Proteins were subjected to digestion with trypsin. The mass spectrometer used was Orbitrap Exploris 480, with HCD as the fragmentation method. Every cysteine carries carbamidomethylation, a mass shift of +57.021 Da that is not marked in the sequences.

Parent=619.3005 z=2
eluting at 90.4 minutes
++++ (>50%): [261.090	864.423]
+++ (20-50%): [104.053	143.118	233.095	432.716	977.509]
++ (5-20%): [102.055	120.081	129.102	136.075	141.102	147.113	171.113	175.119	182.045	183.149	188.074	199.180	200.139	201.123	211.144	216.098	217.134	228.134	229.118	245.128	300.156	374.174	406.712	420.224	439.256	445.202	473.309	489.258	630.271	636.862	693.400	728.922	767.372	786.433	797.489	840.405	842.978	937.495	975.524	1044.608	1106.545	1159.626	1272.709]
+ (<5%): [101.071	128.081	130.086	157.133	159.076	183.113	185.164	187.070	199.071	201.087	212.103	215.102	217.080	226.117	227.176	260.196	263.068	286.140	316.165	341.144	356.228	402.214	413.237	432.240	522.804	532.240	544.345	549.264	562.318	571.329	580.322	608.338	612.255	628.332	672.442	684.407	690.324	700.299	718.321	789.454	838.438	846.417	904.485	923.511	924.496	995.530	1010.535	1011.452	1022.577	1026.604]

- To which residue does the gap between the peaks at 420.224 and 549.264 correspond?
  They sit 129.040 apart, and that matches glutamate (E) (residue mass 129.043).

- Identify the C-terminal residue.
  Lysine (K).

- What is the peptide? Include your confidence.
  #1 MELPFAESWK, probability 99%

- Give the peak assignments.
  imm. E at 102.055, imm. M at 104.053, imm. F at 120.081, y1-H2O at 129.102, y1-NH3 at 130.086, y1 at 147.113, internal LP-CO at 183.149, internal ES-H2O at 199.071, internal AE at 201.087, internal LP at 211.144, internal ES at 217.080, internal PF-CO at 217.134, a2 at 233.095, internal PF at 245.128, b2 at 261.090, y2-NH3 at 316.165, b3 at 374.174, y3-H2O at 402.214, y3 at 420.224, y7(2+) at 432.716, y8(2+) at 489.258, y4-NH3 at 532.240, y4 at 549.264, internal PFAESW at 718.321, y6 at 767.372, y7-H2O at 846.417, y7 at 864.423, y8 at 977.509, y9 at 1106.545

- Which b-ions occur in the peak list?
  b2 and b3.

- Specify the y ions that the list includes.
  y1, y3, y4, y6, y7, y8 and y9.

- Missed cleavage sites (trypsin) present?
  None.